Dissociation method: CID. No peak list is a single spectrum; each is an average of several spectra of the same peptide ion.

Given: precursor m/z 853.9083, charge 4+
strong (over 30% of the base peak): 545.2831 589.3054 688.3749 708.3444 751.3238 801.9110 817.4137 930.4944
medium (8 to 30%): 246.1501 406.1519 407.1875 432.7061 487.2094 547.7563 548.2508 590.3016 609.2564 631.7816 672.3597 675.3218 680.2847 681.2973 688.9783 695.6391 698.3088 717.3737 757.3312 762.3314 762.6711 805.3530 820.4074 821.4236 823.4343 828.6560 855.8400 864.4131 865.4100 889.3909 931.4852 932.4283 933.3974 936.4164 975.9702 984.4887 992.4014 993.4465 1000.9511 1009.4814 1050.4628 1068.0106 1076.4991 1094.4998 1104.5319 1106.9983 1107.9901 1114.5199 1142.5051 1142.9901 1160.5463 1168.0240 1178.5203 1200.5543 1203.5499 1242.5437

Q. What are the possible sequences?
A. HNDELAALETWDN(deam)GKPYEQAAQIEVPM(ox)VAR - 85% / HNDELAALETWDNGKPYEQ(deam)AAQIEVPM(ox)VAR - 10%

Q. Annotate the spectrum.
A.
ion	m/z
y2	246.1501
b8^2+	432.7061
b10^2+	547.7563
b10^2+ iso1	548.2508
y5	589.3054
y5 iso1	590.3016
b5	609.2564
b11-H2O^2+	631.7816
b6	680.2847
b6 iso1	681.2973
y6	688.3749
b18^3+	695.6391
b12^2+	698.3088
b7	751.3238
y14-H2O^2+	801.9110
y7	817.4137
b8	864.4131
y8	930.4944
y8 iso1	931.4852
b9	993.4465
y18-NH3^2+	1000.9511
y18^2+	1009.4814
b10-H2O	1076.4991
b10	1094.4998
b19^2+	1106.9983
b20^2+	1142.5051
b20^2+ iso1	1142.9901

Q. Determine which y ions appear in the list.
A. y2, y5, y6, y7, y8 and y18.